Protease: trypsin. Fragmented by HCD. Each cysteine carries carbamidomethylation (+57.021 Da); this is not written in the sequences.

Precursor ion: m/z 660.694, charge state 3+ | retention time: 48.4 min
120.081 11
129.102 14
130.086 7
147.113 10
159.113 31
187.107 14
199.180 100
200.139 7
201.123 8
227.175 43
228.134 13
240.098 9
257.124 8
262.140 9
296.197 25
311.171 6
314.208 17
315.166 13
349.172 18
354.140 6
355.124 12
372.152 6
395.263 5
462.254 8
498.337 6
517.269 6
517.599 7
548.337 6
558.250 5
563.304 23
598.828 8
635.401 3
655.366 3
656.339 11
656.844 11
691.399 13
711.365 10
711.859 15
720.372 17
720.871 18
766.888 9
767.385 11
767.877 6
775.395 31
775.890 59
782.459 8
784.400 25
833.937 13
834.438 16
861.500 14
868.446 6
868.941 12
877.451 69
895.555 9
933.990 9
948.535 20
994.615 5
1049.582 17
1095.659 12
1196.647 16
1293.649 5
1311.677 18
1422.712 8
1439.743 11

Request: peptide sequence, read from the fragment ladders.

With m/z 660.694 and charge 3+, the precursor has a neutral mass of 1979.060 Da.

y-ion series, C-terminus onward, starting at 19.018 (water plus a proton):
y1 147.113: +128.095 = K
y2 262.140: +115.027 = D
y3 349.172: +87.032 = S
y4 462.254: +113.082 = L/I
y5 563.304: +101.050 = T
y6 691.399: +128.095 = K
y8 861.500: +170.101 = a gap (could be A + V, or G + L/I, in either order)
y9 948.535: +87.035 = S
y10 1049.582: +101.047 = T
y11 1196.647: +147.065 = F
y12 1311.677: +115.030 = D
y13 1439.743: +128.066 = Q
Last y -> MH+ (whole peptide): 540.32 = a gap, not read here

b ladder (N-terminus first), start = proton (1.007):
b2 227.175: +226.168 = maybe L/I + L/I
b3 314.208: +87.033 = S

From b 314.208, y 1439.743 and the neutral mass: 227.12 = a gap (could be A + R, or L/I + N, or Q + V, in either order)

These steps get as far as (226.168 Da)S(227.12 Da)QDFTS(170.101 Da)KTLSDK, leaving the gaps open. Leu and Ile weigh the same, so both are written L.

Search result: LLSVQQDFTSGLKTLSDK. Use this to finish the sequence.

226.168 Da is LL, whose residues add up to 226.168.
227.12 Da is VQ, whose residues add up to 227.127.
170.101 Da is GL, whose residues add up to 170.106.
Total: 1979.058 Da calculated, 1979.060 Da from the precursor.

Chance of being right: 0.99
Fragment annotation:
| m/z | ion |
|---|---|
| 199.180 | a2 |
| 877.451 | y16 2+ |
| 775.890 | y14-NH3 2+ |
| 227.175 | b2 |
| 775.395 | y14-H2O 2+ |
| 159.113 | int(SV-CO) |
| 784.400 | y14 2+ |
| 296.197 | b3-H2O |
| 563.304 | y5 |
| 948.535 | y9 |
| 720.871 | y13 2+ 13C |
| 349.172 | y3 |
| 1311.677 | y12 |
| 1049.582 | y10 |
| 720.372 | y13 2+ |
| 314.208 | b3 |
| 834.438 | y15 2+ 13C |
| 1196.647 | y11 |
| 711.859 | y13-NH3 2+ |
| 129.102 | y1-H2O |
| 187.107 | int(SV) |
| 861.500 | y8 |
| 315.166 | int(SVQ) |
| 228.134 | int(VQ) |
| 691.399 | y6 |
| 833.937 | y15 2+ |
| 868.941 | y16-NH3 2+ |
| 656.844 | y12 2+ 13C |
| 120.081 | immonium F |
| 656.339 | y12 2+ |
| 767.385 | b7-NH3 |
| 1439.743 | y13 |
| 147.113 | y1 |
| 711.365 | y13-H2O 2+ |
| 262.140 | y2 |
| 933.990 | y17 2+ |
| 257.124 | int(QQ) |
| 201.123 | int(LS) |
| 598.828 | y11 2+ |
| 462.254 | y4 |
| 1422.712 | y13-NH3 |
| 130.086 | y1-NH3 |
| 200.139 | int(VQ-CO) |
| 868.446 | y16-H2O 2+ |
| 372.152 | int(QQD) |
| 395.263 | b4-H2O |
| 1293.649 | y12-H2O |